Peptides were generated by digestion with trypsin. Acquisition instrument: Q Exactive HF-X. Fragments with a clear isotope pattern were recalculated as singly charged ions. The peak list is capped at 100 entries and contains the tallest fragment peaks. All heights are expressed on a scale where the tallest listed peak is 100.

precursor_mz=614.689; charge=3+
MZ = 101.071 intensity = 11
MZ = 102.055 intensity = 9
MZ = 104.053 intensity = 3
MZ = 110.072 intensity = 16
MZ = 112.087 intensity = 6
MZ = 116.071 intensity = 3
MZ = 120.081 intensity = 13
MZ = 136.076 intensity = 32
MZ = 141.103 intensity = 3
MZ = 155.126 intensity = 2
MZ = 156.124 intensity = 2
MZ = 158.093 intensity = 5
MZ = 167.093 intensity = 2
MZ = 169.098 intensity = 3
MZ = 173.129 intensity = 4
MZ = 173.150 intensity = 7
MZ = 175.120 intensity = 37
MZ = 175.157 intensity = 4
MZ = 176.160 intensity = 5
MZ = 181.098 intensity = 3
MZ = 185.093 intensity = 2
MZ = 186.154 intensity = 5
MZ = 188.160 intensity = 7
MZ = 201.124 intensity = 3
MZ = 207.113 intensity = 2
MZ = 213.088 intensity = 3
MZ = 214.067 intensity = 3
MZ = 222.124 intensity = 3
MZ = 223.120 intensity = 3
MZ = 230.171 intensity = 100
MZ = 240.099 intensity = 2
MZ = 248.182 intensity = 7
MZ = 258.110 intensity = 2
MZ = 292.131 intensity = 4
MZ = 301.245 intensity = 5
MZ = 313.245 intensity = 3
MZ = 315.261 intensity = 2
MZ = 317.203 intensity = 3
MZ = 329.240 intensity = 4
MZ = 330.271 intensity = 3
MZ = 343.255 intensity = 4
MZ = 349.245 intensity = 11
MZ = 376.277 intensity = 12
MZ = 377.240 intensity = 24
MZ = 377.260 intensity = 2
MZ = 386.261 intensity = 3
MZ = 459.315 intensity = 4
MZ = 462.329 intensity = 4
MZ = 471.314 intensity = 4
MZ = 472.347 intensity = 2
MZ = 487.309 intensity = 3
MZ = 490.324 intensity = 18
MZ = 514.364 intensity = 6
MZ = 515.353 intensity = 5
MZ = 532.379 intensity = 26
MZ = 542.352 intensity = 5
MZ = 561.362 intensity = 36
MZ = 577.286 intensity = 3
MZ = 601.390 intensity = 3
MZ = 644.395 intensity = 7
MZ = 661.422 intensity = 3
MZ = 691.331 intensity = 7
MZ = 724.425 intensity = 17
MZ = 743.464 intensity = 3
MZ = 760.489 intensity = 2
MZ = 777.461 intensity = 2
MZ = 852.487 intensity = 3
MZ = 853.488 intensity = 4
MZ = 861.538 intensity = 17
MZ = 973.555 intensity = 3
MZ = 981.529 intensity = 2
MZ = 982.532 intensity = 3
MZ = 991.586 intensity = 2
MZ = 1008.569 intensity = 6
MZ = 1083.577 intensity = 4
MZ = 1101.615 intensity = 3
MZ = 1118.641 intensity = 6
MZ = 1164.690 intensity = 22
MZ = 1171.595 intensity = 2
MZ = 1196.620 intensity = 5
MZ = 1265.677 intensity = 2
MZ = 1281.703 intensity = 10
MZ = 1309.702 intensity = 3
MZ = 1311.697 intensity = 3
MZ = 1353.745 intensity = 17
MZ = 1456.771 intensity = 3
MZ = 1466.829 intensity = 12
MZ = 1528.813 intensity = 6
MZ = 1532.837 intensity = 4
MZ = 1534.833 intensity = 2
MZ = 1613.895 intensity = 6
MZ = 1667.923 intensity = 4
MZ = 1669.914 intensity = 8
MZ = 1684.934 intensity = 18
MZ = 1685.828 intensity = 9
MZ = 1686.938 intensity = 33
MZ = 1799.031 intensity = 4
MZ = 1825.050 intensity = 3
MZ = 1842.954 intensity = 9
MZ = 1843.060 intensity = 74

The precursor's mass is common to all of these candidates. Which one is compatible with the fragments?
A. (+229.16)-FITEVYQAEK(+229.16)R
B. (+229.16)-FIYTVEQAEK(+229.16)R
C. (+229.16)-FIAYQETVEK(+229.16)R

(+229.16)-FIAYQETVEK(+229.16)R, choice C.

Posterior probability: 99%
Annotated peaks:
101.071: imm. Q
102.055: imm. E
112.087: imm. R-NH3
120.081: imm. F
136.076: imm. Y
158.093: y1-NH3
175.120: y1
230.171: intact tag
349.245: a1
377.240: b1
462.329: a2
490.324: b2
514.364: y2-H2O
515.353: y2-NH3
532.379: y2
561.362: b3
644.395: y3-NH3
661.422: y3
724.425: b4
743.464: y4-NH3
760.489: y4
852.487: b5
861.538: y5
973.555: y6-NH3
981.529: b6
1101.615: y7-NH3
1118.641: y7
1281.703: y8